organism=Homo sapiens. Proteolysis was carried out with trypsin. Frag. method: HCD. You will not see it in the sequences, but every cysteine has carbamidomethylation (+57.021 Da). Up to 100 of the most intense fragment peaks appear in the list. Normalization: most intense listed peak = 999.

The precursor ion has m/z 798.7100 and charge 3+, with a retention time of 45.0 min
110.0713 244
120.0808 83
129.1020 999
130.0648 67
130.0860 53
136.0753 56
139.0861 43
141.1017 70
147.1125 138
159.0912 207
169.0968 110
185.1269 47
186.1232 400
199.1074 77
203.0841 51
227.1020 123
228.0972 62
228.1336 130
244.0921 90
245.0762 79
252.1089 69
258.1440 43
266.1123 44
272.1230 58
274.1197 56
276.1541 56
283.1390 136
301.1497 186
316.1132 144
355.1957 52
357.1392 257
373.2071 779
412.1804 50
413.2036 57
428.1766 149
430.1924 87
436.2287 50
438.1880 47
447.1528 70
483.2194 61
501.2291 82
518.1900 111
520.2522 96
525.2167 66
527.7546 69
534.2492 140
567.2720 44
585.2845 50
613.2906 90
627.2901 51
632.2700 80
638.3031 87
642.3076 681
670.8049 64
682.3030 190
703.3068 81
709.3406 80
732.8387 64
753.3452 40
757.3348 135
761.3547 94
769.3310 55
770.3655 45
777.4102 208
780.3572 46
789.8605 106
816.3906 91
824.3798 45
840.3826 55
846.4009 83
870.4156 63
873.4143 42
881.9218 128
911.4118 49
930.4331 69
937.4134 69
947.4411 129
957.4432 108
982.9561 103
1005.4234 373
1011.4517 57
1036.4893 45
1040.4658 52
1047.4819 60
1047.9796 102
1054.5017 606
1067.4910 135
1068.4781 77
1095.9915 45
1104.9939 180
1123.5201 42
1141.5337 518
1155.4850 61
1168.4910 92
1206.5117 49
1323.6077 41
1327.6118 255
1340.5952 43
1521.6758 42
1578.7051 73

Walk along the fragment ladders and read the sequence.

In neutral form, the 3+ precursor at m/z 798.7100 has a mass of 2393.108 Da.

For the y series, read from the C-terminus and start from water plus a proton (19.018):
y1 147.1125: +128.0947 = K
y2 276.1541: +129.0416 = E
y3 373.2071: +97.0530 = P
y5 585.2845: +212.0774 = a gap, perhaps D + P
y6 642.3076: +57.0231 = G
y7 757.3348: +115.0272 = D
y8 870.4156: +113.0808 = L/I
y9 957.4432: +87.0276 = S
y10 1054.5017: +97.0585 = P
y11 1141.5337: +87.0320 = S
y12 1327.6118: +186.0781 = W
y? 1578.7051: +251.0933 = a gap, perhaps H + N
What is left from the last y ion to MH+: 815.41 = a gap (residues unknown)

b series, read from the N-terminus, beginning at a proton (1.007):
b2 186.1232: +185.1159 = a gap, perhaps G + K
b3 301.1497: +115.0265 = D
b4 430.1924: +129.0427 = E
b5 501.2291: +71.0367 = A
b6 632.2700: +131.0409 = M
b7 703.3068: +71.0368 = A
b8 816.3906: +113.0838 = L/I
b9 873.4143: +57.0237 = G
b10 930.4331: +57.0188 = G
b11 1067.4910: +137.0579 = H
b13 1340.5952: +273.1042 = a gap, perhaps C(+57.02) + L/I, or S + W

That gives {185.1159}DEAMALGGHWSPSLDG{212.0774}PEK; these steps do not settle the rest. L is written for L/I.

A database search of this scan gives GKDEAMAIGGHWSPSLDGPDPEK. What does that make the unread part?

GK weighs 185.116, for the gap of 185.1159.
PD weighs 212.080, for the gap of 212.0774.
Its calculated mass is 2393.096 Da, and the precursor gives 2393.108.

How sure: 0.90
Fragment matches:
| m/z | ion |
|---|---|
| 147.11 | y1 +K |
| 276.15 | y2 +E |
| 373.21 | y3 +P |
| 585.28 | y5 +PD |
| 642.31 | y6 +G |
| 757.33 | y7 +D |
| 870.42 | y8 +L |
| 957.44 | y9 +S |
| 1054.50 | y10 +P |
| 527.75 | y10++ |
| 1141.53 | y11 +S |
| 1327.61 | y12 +W |
| 732.84 | y13++ +H |
| 761.35 | y14++ +G |
| 1578.71 | y15 +G |
| 789.86 | y15++ |
| 846.40 | y16++ +I |
| 881.92 | y17++ +A |
| 947.44 | y18++ +M |
| 982.96 | y19++ +A |
| 1047.48 | y20++ +E |
| 1104.99 | y21++ +D |
| 186.12 | b2 +GK |
| 301.15 | b3 +D |
| 430.19 | b4 +E |
| 501.23 | b5 +A |
| 632.27 | b6 +M |
| 703.31 | b7 +A |
| 816.39 | b8 +I |
| 873.41 | b9 +G |
| 930.43 | b10 +G |
| 1067.49 | b11 +H |
| 534.25 | b11++ |
| 627.29 | b12++ +W |
| 1340.60 | b13 +S |
| 670.80 | b13++ |
| 1011.45 | b20++ |
| 129.10 | y1-H2O |
| 130.09 | y1-NH3 |
| 258.14 | y2-H2O |
| 355.20 | y3-H2O |
| 567.27 | y5-H2O |
| 1036.49 | y10-H2O |
| 1123.52 | y11-H2O |
| 1095.99 | y21-H2O++ |
| 169.10 | b2-NH3 |
| 283.14 | b3-H2O |
| 412.18 | b4-H2O |
| 483.22 | b5-H2O |
| 185.13 | int. AI |
| 199.11 | int. PE-CO |
| 203.08 | int. AM |
| 227.10 | int. PE |
| 228.13 | int. IGG |
| 245.08 | int. DE |
| 252.11 | int. GGH |
| 272.12 | int. SPS |
| 274.12 | int. WS |
| 316.11 | int. DEA |
| 413.20 | int. PSLD |
| 438.19 | int. GGHW |
| 447.15 | int. DEAM |
| 110.07 | imm(H) |
| 159.09 | imm(W) |
| 1047.98 | y20++ M+1 |